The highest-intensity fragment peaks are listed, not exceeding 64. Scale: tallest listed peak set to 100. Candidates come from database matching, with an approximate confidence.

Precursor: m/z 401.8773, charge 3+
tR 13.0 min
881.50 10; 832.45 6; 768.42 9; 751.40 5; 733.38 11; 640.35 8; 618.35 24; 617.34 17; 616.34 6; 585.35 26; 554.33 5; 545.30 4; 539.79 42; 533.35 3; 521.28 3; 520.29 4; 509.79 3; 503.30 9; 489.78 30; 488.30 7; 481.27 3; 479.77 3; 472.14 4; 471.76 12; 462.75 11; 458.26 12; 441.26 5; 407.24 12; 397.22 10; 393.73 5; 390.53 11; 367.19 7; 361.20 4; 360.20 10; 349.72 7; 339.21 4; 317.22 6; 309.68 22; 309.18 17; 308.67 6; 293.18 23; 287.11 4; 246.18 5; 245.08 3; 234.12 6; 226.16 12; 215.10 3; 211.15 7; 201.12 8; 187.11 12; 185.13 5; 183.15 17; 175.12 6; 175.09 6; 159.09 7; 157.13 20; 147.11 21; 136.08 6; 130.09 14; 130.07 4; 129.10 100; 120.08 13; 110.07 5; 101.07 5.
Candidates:
1. NFEDLPKNAR (prob. 0.99)
Modifications: none | Precursor error: +4.7 ppm | Backbone bonds with an ion: 8 of 9 | Source protein: Adenylosuccinate synthetase (purA, A0A8S0WE23) | Location: 385-394 | Measured neutral mass: 1202.610 Da | Order taken from the database: N8-A9
Assignments: 120.08: immonium F | 175.12: y1 | 234.12: a2 | 293.18: y5^2+ | 349.72: y6^2+ | 360.20: y3 | 407.24: y7^2+ | 462.75: y8-18^2+ | 471.76: y8^2+ | 488.30: y4 | 545.30: y9^2+ | 585.35: y5

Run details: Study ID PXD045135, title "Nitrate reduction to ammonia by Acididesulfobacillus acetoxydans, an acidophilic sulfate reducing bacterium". The material is from Acididesulfobacillus acetoxydans. Experimental condition: strain: DSM 29876; material: cells; medium: anoxic basal medium with glycerol and yeast extract; time: mid-exponential phase; treatment: sulfate as electron acceptor (20 mM sulfate). The proteins were cleaved with trypsin. The instrument in this experiment was Orbitrap Exploris 480; ions were fragmented by HCD.